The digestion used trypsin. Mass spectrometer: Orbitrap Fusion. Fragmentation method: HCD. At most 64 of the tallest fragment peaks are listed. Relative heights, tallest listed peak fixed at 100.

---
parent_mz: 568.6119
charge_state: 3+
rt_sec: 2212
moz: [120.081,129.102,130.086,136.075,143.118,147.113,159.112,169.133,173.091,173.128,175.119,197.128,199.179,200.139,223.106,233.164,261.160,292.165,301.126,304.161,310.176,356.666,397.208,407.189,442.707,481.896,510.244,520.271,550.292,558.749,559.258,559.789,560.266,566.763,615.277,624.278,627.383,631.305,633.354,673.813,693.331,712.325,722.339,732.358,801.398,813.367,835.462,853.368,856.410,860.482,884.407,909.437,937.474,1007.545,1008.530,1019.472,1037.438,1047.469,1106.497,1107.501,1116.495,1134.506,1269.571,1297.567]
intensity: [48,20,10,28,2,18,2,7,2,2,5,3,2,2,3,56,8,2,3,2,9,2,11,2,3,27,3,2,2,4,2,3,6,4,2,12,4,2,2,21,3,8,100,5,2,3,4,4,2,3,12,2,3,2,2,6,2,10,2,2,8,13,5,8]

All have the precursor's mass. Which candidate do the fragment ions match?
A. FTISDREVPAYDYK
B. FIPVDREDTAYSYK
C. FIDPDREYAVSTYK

The answer is B. Totals of matched b and y ions: 2 for A, 11 for B and 5 for C.

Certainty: almost certain, 99%
Explained peaks:
147.113,y1
310.176,y2
397.208,y3
560.266,y4
631.305,y5
732.358,y6
566.763,y9(2+)
624.278,y10(2+)
673.813,y11(2+)
722.339,y12(2+)
481.896,y12(3+)
261.160,b2
129.102,y1-H2O
130.086,y1-NH3
292.165,y2-H2O
615.277,y10-H2O(2+)
233.164,a2
169.133,PV-CO internal
173.091,TA internal
197.128,PV internal
712.325,PVDRED internal
120.081,F immonium
136.075,Y immonium